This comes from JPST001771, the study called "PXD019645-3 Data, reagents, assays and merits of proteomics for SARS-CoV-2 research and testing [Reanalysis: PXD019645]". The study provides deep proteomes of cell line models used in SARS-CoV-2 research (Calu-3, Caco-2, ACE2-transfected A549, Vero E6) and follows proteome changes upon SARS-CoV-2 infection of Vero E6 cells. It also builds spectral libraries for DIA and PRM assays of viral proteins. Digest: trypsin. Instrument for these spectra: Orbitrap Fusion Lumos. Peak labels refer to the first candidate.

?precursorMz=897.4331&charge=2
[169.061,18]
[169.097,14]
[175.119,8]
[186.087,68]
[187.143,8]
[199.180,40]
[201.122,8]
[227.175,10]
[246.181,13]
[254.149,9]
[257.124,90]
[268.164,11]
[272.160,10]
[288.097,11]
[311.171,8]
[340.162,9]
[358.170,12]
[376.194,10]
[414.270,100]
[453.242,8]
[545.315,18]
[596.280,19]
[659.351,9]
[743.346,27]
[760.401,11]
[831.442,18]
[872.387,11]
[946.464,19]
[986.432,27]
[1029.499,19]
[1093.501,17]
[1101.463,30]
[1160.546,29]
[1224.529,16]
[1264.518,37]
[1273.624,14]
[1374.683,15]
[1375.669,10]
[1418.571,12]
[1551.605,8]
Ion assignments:
| m/z | ion |
|---|---|
| 414.270 | y4 |
| 257.124 | b3 |
| 186.087 | b2 |
| 1160.546 | y11-CH4SO |
| 946.464 | y9 |
| 1029.499 | y10-CH4SO |
| 545.315 | y5 |
| 831.442 | y8 |
| 169.061 | b2-NH3 |
| 1093.501 | y10 |
| 1224.529 | y11 |
| 1374.683 | y13-CH4SO |
| 169.097 | internal PA |
| 1273.624 | y12-CH4SO |
| 246.181 | y2 |
| 760.401 | y7 |
| 268.164 | internal PAV |
| 272.160 | internal AVT |
| 659.351 | y6 |
| 254.149 | internal AVT-H2O |
| 201.122 | internal VT |
Peptide matches:
1. GQAVTLMM[+15.9949]DATNMPAVK | probable, 95%
Modified residues: oxidation on M8
Error: -0.3 ppm
Explained intensity: 63%
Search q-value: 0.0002
Measured neutral mass: 1792.852 Da